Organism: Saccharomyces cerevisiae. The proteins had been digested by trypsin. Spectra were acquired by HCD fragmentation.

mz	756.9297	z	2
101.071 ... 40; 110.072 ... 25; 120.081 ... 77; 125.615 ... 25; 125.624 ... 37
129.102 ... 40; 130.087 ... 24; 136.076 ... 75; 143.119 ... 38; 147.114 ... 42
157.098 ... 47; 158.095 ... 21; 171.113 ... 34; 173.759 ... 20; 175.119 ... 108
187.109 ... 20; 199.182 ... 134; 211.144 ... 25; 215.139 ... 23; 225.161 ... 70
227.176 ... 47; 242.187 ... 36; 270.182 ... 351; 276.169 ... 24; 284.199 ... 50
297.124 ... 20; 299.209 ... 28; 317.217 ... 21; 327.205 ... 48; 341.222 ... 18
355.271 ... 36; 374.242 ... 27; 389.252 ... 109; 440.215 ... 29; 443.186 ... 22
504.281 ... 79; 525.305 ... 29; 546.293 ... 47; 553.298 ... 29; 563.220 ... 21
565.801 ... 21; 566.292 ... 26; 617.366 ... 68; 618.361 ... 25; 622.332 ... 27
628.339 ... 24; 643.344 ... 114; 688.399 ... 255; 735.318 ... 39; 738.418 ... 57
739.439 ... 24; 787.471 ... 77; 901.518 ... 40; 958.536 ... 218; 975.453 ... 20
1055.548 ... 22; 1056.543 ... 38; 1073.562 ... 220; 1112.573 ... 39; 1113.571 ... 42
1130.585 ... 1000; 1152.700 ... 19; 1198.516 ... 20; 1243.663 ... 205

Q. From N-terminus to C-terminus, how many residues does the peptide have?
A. 15 residues long.

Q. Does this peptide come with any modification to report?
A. Yes, record deamidation on N6.

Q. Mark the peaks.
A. 129.102 = a2, 143.119 = int GI-CO, 157.098 = b2, 158.095 = y1-NH3, 171.113 = int GI, 175.119 = y1, 199.182 = int II-CO, 215.139 = int IT, 227.176 = int II, 242.187 = a3, 270.182 = b3, 276.169 = y2, 284.199 = int GII, 341.222 = int GIIG, 389.252 = y3, 504.281 = y4, 565.801 = y11++, 617.366 = y5, 622.332 = y12++, 688.399 = y6, 787.471 = y7, 901.518 = y8, 958.536 = y9, 1055.548 = y10-H2O, 1056.543 = y10-NH3, 1073.562 = y10, 1112.573 = y11-H2O, 1113.571 = y11-NH3, 1130.585 = y11, 1243.663 = y12

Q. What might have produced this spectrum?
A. VGIIGN(deam)GNVALDITR (prob. 0.99)